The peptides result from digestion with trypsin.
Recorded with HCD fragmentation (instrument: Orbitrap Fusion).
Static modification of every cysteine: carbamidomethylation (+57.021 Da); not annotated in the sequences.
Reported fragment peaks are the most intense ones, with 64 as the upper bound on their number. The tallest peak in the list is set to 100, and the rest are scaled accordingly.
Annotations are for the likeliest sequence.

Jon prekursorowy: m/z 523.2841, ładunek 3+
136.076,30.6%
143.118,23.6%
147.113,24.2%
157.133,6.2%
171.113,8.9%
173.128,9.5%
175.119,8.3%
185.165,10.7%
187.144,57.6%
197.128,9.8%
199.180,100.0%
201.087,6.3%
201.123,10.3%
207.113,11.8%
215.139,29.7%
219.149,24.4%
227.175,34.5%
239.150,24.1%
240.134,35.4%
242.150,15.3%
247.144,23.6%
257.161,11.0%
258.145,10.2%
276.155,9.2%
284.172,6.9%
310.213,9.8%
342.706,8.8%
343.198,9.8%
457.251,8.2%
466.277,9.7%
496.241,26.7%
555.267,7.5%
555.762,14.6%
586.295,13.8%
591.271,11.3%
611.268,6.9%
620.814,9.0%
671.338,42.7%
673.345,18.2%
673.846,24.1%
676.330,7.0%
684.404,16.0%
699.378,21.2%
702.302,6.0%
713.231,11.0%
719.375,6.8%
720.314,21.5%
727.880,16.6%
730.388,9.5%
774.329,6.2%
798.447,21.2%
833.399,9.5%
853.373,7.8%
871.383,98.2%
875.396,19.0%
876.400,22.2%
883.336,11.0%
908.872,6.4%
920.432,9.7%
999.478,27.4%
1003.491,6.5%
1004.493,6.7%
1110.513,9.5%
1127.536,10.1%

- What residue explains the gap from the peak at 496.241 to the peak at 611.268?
  The gap equals 115.027 and corresponds to aspartate (D), which has a residue mass of 115.027.

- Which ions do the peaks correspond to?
  imm Y at 136.076, y1 at 147.113, internal LT-CO at 187.144, internal LT-H2O at 197.128, a2 at 199.180, internal LT at 215.139, b2 at 227.175, internal LQ at 242.150, internal QK at 257.161, y2-H2O at 258.145, y2 at 276.155, b3-H2O at 310.213, internal TLQ at 343.198, y4 at 496.241, y9-H2O++ at 555.267, y9-NH3++ at 555.762, y5 at 611.268, y10++ at 620.814, y11++ at 671.338, y12++ at 727.880, y6 at 774.329, y7-H2O at 853.373, y7 at 871.383, y8 at 999.478, y9-NH3 at 1110.513, y9 at 1127.536

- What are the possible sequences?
  ILTLQKPYDGYEK (0.99)

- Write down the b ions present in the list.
  b2.

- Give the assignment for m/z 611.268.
  The peak at m/z 611.268 is the ion y5, which here means the last 5 residues (DGYEK), charge 1+.